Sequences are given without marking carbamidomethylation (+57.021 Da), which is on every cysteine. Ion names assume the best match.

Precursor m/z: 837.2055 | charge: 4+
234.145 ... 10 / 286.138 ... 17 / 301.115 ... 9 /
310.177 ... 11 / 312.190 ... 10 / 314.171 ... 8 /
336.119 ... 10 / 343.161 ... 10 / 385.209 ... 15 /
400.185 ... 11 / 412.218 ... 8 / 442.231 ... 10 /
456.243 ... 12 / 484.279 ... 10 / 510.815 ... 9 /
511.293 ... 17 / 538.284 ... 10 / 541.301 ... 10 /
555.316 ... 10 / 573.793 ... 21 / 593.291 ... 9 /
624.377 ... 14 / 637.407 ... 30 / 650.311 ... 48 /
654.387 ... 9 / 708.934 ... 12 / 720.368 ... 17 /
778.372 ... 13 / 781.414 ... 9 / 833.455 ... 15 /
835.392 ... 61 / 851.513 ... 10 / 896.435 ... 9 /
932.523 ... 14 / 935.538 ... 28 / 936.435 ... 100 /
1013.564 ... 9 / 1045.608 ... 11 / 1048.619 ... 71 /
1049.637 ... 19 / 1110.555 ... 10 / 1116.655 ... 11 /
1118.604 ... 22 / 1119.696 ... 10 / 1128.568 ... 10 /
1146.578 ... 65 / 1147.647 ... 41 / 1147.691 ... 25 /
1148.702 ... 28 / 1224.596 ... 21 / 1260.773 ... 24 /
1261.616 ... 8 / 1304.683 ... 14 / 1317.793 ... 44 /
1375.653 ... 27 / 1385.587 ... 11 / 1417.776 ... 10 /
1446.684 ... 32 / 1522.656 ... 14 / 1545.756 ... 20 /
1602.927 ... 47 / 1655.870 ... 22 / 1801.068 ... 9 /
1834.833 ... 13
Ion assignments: 234.15 -> y2, 593.29 -> y6, 650.31 -> y7, 778.37 -> y8, 835.39 -> y9, 936.44 -> y10, 1146.58 -> y12, 573.79 -> y12++, 1261.62 -> y13, 1375.65 -> y14, 1446.68 -> y15, 1545.76 -> y16, 637.41 -> b6, 935.54 -> b10, 1048.62 -> b11, 1147.69 -> b12, 1260.77 -> b13, 1317.79 -> b14, 708.93 -> b15++, 1602.93 -> b17, 1801.07 -> b19, 1128.57 -> y12-H2O, 1119.70 -> a12, 301.12 -> internal AND, 312.19 -> internal PIT, 314.17 -> internal DVV, 343.16 -> internal GVAD, 385.21 -> internal VADV, 400.19 -> internal VAND, 412.22 -> internal PSGGL, 1148.70 -> b12 M+1
Putative IDs: {"KPIGQLPSGGLVLGVADVVVANDPITGQGSNSASK": 0.99}
Mods: none
Mass error: -0.3 ppm
Share of listed intensity explained: 65%
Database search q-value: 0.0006
Neutral mass: 3344.793 Da
Order taken from the database: K1-L6, P7-G10, A16-D17, P24-I25, S30-A33, S34-K35

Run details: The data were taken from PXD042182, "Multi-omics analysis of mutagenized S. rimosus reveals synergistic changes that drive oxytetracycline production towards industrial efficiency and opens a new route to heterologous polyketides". The biological material was derived from Streptomyces rimosus subsp. rimosus. Sample conditions: material: cells. Digestion enzyme: trypsin. Source instrument: Q Exactive HF. Where isotope peaks gave a fragment's charge, it was converted to its singly charged m/z.